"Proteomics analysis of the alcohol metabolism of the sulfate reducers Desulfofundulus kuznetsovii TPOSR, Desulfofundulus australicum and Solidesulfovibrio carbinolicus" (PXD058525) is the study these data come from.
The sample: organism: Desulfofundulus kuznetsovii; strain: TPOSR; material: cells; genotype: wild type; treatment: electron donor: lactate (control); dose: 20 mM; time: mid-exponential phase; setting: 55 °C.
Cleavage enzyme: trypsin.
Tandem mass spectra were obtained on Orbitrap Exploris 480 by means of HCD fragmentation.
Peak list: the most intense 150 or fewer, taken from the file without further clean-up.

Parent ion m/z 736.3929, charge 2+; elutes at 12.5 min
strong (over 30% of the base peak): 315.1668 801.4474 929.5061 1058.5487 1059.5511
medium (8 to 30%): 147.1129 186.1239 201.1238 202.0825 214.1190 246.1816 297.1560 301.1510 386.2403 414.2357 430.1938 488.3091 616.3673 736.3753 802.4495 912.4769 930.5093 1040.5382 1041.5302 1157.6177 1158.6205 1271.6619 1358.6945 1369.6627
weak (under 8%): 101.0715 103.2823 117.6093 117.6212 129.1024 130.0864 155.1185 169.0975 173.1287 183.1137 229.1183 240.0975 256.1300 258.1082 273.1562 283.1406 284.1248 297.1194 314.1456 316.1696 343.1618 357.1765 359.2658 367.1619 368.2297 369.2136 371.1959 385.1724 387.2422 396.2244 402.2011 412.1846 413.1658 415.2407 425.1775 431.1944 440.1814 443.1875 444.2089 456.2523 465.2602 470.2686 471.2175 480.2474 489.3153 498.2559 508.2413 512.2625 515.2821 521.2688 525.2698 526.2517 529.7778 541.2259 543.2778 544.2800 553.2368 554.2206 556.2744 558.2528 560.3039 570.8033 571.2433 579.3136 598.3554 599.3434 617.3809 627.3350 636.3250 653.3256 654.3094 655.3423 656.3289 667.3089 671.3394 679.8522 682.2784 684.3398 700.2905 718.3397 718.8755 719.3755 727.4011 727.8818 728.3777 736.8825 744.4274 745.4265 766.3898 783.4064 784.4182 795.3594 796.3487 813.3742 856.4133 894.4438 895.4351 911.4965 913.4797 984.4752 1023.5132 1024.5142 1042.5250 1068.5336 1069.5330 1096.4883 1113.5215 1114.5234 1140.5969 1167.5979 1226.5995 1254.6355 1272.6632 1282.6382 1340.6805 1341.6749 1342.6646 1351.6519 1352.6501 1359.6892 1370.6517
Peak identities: 147.11 = y1+; 246.18 = y2+; 359.27 = y3+; 488.31 = y4+; 616.37 = y5+; 744.43 = y6+; 801.45 = y7+; 929.51 = y8+; 465.26 = y8++; 1058.55 = y9+; 529.78 = y9++; 1157.62 = y10+; 579.31 = y10++; 1271.66 = y11+; 1358.69 = y12+; 679.85 = y12++; 201.12 = b2+; 315.17 = b3+; 414.24 = b4+; 543.28 = b5+; 671.34 = b6+; 856.41 = b8+; 984.48 = b9+; 1113.52 = b10+; 1226.60 = b11+; 129.10 = y1-H2O+; 130.09 = y1-NH3+; 598.36 = y5-H2O+; 599.34 = y5-NH3+; 727.40 = y6-NH3+; 784.42 = y7-NH3+; 911.50 = y8-H2O+; 912.48 = y8-NH3+; 456.25 = y8-H2O++; 1040.54 = y9-H2O+; 521.27 = y9-NH3++; 1140.60 = y10-NH3+; 570.80 = y10-NH3++; 1254.64 = y11-NH3+; 627.34 = y11-H2O++; 1340.68 = y12-H2O+; 1341.67 = y12-NH3+; 183.11 = b2-H2O+; 297.16 = b3-H2O+; 396.22 = b4-H2O+; 525.27 = b5-H2O+; 526.25 = b5-NH3+; 653.33 = b6-H2O+; 654.31 = b6-NH3+; 1096.49 = b10-NH3+; 173.13 = a2+; 386.24 = a4+; 515.28 = a5+; 727.88 = precursor-NH3++; 186.12 = int NV-CO; 202.08 = int SN; 214.12 = int NV; 229.12 = int VE; 240.10 = int EQ-H2O; 258.11 = int EQ; 283.14 = int SNV-H2O; 301.15 = int SNV; 314.15 = int QGQ; 343.16 = int NVE; 357.18 = int VEQ; 371.20 = int QEL; 430.19 = int SNVE; 443.19 = int EQGQ; 471.22 = int NVEQ; 101.07 = imm Q; 316.17 = b3+ isotope; 387.24 = a4+ isotope; 415.24 = b4+ isotope; 431.19 = int SNVE isotope; 489.32 = y4+ isotope; 544.28 = b5+ isotope; 728.38 = precursor-NH3++ isotope; 745.43 = y6+ isotope; 802.45 = y7+ isotope; 913.48 = y8-NH3+ isotope; 930.51 = y8+ isotope; 1059.55 = y9+ isotope; 1114.52 = b10+ isotope; 1158.62 = y10+ isotope; 1272.66 = y11+ isotope; 1359.69 = y12+ isotope
Peptide: ISNVEQGQQELVK (confidence 99%)
Mods: none
Chemical formula: C62H106N18O23
Theoretical neutral mass: 1470.7678 Da
Precursor error: +2.3 ppm
Backbone bonds with an ion: 12 of 12
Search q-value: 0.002